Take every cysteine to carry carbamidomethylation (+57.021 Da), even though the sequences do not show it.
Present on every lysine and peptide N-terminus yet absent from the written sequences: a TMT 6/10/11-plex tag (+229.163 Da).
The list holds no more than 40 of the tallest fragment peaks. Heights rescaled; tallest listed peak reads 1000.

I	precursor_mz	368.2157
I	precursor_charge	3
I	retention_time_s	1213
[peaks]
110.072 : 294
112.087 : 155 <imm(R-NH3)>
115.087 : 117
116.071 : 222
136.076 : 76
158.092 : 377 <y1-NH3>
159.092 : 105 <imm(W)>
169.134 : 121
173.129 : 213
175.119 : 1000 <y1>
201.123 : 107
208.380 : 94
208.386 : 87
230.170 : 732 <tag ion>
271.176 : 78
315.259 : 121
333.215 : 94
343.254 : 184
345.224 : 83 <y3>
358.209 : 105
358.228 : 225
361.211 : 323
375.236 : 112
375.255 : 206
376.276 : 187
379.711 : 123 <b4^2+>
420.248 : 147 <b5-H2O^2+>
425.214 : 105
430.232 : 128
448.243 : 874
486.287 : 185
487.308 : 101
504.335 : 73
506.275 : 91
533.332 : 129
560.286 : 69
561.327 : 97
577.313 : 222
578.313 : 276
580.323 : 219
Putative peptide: RAWDVAR
Assignment confidence: 75%
Close rivals: something else [25%]
Observed mass: 1101.625 Da

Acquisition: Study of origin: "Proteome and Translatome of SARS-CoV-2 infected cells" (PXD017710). The sample material stems from Homo sapiens. Recorded for this sample: run type: fraction series; material: cells; fraction: 5. Digestion of the proteins employed trypsin. Spectra from Q Exactive HF, fragmentation method HCD.